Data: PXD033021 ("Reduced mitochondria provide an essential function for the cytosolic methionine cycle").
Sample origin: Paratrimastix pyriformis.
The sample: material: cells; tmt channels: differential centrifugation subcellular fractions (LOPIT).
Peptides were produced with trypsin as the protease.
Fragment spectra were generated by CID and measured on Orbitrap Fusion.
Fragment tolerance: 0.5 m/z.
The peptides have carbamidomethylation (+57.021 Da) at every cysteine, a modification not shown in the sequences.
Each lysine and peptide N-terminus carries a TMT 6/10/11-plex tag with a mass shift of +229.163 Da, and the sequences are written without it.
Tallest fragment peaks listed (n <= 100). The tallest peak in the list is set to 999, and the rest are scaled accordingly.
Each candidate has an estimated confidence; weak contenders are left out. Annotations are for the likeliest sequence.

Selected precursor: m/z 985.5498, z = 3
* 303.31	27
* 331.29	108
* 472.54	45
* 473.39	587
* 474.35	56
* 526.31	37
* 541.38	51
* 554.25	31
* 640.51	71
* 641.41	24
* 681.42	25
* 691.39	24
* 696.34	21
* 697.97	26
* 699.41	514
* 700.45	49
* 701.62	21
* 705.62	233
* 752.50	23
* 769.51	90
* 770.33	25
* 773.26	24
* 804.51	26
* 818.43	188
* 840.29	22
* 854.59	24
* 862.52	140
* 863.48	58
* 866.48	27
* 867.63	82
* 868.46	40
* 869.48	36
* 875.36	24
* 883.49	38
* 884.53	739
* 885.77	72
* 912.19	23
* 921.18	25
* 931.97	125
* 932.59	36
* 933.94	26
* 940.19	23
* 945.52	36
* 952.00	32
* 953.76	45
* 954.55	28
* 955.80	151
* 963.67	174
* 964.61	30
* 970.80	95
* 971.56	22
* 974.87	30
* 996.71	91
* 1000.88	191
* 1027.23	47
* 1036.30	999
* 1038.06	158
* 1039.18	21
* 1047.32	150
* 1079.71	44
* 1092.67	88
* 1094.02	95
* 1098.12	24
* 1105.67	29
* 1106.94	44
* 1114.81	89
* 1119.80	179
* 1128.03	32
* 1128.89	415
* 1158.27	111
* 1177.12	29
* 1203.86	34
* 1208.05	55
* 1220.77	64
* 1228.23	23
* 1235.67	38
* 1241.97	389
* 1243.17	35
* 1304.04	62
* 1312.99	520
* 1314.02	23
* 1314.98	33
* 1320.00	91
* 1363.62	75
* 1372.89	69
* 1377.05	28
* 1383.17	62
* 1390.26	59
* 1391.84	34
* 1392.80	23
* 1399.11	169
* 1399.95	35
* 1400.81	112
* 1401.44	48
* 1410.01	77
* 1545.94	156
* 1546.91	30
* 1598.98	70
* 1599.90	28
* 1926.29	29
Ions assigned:
a1 303.31
b1 331.29
y2 473.39
y2 isotope 474.35
b3 541.38
b4 640.51
b4 isotope 641.41
y4-H2O 681.42
y4 699.41
y4 isotope 700.45
b9 2+ 705.62
b5-NH3 752.50
b5 769.51
b5 isotope 770.33
b11 2+ 818.43
y5 862.52
y5 isotope 863.48
b6-H2O 866.48
b6-NH3 867.63
b6-NH3 isotope 868.46
b6 884.53
b13 2+ 931.97
y6-H2O 945.52
b7 955.80
y6 963.67
y6 isotope 964.61
b14 2+ 996.71
y13 2+ 1000.88
y14 2+ 1036.30
b15-H2O 2+ 1038.06
b15 2+ 1047.32
y7 1092.67
y15 2+ 1094.02
b16-H2O 2+ 1119.80
b16 2+ 1128.89
y16 2+ 1158.27
b17 2+ 1177.12
y8 1220.77
b18 2+ 1241.97
y19 2+ 1312.99
y9 1320.00
b9-H2O 1391.84
b9 1410.01
y11 1545.94
y11 isotope 1546.91
Best match: TPLVQ(deam)DAPKPEVQETYPEPK
Posterior probability: 98%
Modifications: deamidation on Q5
Calculated mass: 2953.6257 Da
Mass error: +0.6 ppm
Explained intensity: 77%
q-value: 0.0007
Residues the ladder does not order: P2-L3, P8-K9, P10-E11, P19-K20